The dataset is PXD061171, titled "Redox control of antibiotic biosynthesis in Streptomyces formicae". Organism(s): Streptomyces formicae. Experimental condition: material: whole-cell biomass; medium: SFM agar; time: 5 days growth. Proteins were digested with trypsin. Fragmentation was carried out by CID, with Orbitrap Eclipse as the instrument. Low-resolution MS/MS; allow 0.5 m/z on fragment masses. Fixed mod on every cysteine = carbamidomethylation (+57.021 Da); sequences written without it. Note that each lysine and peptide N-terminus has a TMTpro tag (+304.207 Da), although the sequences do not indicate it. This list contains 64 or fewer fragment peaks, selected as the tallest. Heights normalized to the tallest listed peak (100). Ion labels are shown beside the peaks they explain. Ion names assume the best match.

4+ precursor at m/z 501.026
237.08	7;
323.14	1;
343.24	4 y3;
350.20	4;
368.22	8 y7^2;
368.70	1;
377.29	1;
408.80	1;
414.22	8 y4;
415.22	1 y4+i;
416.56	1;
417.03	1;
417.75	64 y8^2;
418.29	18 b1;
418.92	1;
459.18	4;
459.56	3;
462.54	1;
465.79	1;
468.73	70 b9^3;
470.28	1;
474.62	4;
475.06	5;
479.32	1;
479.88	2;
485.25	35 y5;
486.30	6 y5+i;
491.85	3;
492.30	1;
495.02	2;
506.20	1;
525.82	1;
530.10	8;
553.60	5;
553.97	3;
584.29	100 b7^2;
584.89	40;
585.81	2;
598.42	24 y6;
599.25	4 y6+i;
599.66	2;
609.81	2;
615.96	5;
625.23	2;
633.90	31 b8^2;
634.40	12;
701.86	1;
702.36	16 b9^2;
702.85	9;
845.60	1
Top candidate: LREEGYDVHIAAPAR, probability 99%
Modifications: only the fixed ones; Elemental formula: C82[13C]7H142N24[15N]2O26; Bond coverage: 7 of 14; Taxon: Streptomyces formicae; Neutral mass: 2000.075 Da